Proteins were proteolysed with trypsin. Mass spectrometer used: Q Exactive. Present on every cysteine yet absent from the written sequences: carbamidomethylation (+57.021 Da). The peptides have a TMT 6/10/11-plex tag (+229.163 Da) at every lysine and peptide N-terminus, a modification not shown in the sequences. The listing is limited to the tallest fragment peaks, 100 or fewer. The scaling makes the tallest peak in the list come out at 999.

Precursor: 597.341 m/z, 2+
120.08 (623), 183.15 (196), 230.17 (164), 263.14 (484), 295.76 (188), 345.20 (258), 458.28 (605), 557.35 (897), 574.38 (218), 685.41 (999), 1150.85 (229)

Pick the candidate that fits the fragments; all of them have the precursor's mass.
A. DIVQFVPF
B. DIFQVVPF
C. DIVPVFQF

Best fit: A
A count of matched b and y ions gives 5 for A, 3 for B and 3 for C.

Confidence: 99%
Fragment matches:
m/z 263.14: y2
m/z 345.20: b1
m/z 458.28: b2
m/z 557.35: b3
m/z 685.41: b4
m/z 120.08: immonium F
m/z 230.17: intact tag